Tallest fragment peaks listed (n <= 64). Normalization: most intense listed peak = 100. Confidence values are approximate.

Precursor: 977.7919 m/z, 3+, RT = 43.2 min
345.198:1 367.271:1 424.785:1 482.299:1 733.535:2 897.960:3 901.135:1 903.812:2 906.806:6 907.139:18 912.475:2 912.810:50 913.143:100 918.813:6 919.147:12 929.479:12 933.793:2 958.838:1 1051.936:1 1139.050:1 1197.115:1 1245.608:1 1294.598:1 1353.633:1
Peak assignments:
733.535 → y2
367.271 → y2 2+
424.785 → y3 2+
482.299 → y4 2+
345.198 → b1
Call: [+229.1629]-DNVS[+79.9663]NES[+79.9663]NSK[+229.1629]C[+57.0215]DDDK[+229.1629]K[+229.1629], probability 0.35 or [+229.1629]-DNVS[+79.9663]NESNS[+79.9663]K[+229.1629]C[+57.0215]DDDK[+229.1629]K[+229.1629], probability 0.35 or [+229.1629]-DNVSNES[+79.9663]NS[+79.9663]K[+229.1629]C[+57.0215]DDDK[+229.1629]K[+229.1629], probability 0.25
Protein match: Protein PFC0760c (PFC0760c, O77384)
Location: 2812-2827
Protein's organism: Plasmodium falciparum
Precursor neutral mass: 2930.354 Da

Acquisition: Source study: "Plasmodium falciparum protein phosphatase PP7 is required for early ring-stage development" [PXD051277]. Organism of origin: Plasmodium falciparum 3D7. Sample conditions: strain: 3D7 DiCre PP7-HA:loxP; material: schizonts (saponin-lysed parasite pellet); medium: RPMI 1640 with Albumax II in human erythrocytes; extract: SMOAC phosphopeptide enrichment, basic reversed-phase fractionation; tmt channels: vehicle (DMSO) vs rapamycin-induced PP7 disruption, 5 each; fraction: fraction 4. Cleaved with trypsin. Measured on Orbitrap Eclipse (CID).